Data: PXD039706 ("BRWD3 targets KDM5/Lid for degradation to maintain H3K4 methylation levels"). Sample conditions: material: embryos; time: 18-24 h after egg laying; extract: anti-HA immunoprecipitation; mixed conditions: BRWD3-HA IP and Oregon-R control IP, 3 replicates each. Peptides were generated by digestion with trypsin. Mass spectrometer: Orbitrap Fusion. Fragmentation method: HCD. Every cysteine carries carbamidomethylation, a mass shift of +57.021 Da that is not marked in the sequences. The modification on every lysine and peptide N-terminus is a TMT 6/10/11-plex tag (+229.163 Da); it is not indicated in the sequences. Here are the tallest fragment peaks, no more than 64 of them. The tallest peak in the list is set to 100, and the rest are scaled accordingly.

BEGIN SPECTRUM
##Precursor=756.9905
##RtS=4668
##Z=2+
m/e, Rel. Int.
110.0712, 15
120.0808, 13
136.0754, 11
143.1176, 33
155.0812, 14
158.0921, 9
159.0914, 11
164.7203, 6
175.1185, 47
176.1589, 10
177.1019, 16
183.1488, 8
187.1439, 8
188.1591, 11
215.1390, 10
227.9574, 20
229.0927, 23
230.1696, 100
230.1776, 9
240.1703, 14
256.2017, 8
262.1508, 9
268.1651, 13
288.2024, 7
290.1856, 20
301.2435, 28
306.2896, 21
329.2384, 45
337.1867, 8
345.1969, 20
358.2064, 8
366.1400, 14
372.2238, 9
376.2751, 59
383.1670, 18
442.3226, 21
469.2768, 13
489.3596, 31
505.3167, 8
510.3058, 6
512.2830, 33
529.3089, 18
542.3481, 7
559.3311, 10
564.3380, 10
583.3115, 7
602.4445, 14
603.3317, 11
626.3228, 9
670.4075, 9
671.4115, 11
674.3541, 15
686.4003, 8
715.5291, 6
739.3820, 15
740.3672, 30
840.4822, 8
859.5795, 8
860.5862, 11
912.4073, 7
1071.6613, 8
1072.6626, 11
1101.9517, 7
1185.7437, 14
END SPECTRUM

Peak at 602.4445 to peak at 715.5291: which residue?
Observed 113.0846, residue mass 113.0841, matched to leucine or isoleucine (L/I).

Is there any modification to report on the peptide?
No, nothing to report.

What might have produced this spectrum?
VLPDGSLLIK
Confidence: 0.99

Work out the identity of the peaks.
376.2751 (y1), 489.3596 (y2), 602.4445 (y3), 715.5291 (y4), 859.5795 (y6), 1071.6613 (y8), 329.2384 (b1), 442.3226 (b2), 301.2435 (a1), 583.3115 (internal-PDGSLL), 230.1696 (whole tag), 1072.6626 (y8 isotope)

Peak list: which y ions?
y1, y2, y3, y4, y6 and y8.